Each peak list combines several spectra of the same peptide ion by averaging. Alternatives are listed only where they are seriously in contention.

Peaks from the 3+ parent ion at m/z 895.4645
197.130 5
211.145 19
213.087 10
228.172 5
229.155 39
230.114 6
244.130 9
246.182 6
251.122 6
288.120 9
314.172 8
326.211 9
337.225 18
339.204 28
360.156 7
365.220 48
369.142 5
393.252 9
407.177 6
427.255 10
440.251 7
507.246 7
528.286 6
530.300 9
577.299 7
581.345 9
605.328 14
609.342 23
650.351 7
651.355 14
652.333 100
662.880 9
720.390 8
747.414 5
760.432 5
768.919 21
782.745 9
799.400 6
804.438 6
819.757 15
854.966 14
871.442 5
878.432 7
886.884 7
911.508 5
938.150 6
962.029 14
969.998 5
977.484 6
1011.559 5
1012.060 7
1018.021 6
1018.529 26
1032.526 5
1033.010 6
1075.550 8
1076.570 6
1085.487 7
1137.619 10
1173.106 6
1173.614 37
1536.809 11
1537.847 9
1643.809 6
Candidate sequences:
- PLQPVNPHSAN[Deamidated]RPQVVSDAAPDFVK, probability 0.65
- PLQPVN[Deamidated]PHSANRPQVVSDAAPDFVK, probability 0.20
The site of the modification is ambiguous.
Peak identities (best match): 246.182 (y2 +VK), 393.252 (y3 +F), 197.130 (y3++), 605.328 (y5 +PD), 747.414 (y7 +AA), 1643.809 (y15), 969.998 (y18++ +HSA), 1018.529 (y19++ +P), 1075.550 (y20++ +N), 1173.614 (y22++ +PV), 782.745 (y22+++), 211.145 (b2 +PL), 339.204 (b3 +Q), 1537.847 (b14), 228.172 (y2-H2O), 229.155 (y2-NH3), 1137.619 (b22-H2O++), 360.156 (internal-PDF)

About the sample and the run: The origin of the sample is Escherichia coli. Dissociation method: HCD.